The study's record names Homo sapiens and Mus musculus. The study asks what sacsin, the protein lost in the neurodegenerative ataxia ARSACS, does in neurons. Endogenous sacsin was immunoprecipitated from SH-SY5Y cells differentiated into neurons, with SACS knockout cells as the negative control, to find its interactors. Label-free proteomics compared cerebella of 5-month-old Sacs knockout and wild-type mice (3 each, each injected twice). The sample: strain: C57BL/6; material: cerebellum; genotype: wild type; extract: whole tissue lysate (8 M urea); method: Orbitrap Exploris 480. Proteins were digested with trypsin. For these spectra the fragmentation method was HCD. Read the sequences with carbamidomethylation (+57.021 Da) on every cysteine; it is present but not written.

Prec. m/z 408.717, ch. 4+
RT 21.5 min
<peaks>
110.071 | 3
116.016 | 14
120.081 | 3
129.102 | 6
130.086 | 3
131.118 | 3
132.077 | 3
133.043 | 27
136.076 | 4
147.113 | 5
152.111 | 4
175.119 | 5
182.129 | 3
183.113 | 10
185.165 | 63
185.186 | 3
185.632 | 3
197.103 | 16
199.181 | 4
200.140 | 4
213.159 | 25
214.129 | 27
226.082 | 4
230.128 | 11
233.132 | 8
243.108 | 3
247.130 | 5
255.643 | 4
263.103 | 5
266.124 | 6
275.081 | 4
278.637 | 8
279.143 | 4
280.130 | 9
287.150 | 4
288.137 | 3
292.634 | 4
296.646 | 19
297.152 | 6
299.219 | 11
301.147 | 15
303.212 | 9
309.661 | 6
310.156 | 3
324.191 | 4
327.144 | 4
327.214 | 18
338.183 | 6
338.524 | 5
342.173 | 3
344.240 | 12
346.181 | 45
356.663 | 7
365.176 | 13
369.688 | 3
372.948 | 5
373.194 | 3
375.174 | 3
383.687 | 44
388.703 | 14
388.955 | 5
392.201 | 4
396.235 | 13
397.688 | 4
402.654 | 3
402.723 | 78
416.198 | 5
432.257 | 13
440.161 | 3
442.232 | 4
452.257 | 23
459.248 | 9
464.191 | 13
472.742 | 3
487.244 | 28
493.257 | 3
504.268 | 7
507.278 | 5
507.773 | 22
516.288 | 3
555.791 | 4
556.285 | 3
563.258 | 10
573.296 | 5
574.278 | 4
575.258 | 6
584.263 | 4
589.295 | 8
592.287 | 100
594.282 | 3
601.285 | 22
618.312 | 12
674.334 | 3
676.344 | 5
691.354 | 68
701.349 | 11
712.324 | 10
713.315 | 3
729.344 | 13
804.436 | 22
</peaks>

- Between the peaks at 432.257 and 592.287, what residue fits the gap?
  The gap amounts to 160.030; the matching residue is cysteine (C) with carbamidomethylation at residue mass 160.031.

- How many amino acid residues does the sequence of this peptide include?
  13 residues long.

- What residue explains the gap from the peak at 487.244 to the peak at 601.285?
  Gap 114.041: asparagine (N), residue mass 114.043.

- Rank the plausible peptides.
  GRICNQVLVCERK
Estimated confidence: firm
Other contenders: none

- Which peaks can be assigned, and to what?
  y1 (147.113), y2 (303.212), y2²⁺ (152.111), y3 (432.257), y4 (592.287), y4²⁺ (296.646), y5 (691.354), y5²⁺ (346.181), y6 (804.436), y6²⁺ (402.723), y7²⁺ (452.257), y8²⁺ (516.288), b2 (214.129), b3 (327.214), b4 (487.244), b5 (601.285), b5²⁺ (301.147), b6 (729.344), b6²⁺ (365.176), y1-H2O (129.102), y1-NH3 (130.086), y4-H2O (574.278), y4-NH3 (575.258), y4-NH3²⁺ (288.137), y5-NH3 (674.334), y8-H2O²⁺ (507.278), y8-NH3²⁺ (507.773), y11-NH3²⁺ (701.349), b2-NH3 (197.103), b5-NH3 (584.263), b5-NH3²⁺ (292.634), b6-NH3 (712.324), b6-NH3²⁺ (356.663), a3 (299.219), a4 (459.248), a5 (573.296), internal VL-CO (185.165), internal VL (213.159), internal NQ (243.108), internal CN (275.081), imm(C(cam)) (133.043)

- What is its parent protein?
  Succinate--CoA ligase [ADP-forming] subunit beta, mitochondrial (SUCLA2, Q9P2R7, Homo sapiens), residues 149 to 161; the same sequence is also encoded elsewhere (other genes: 1).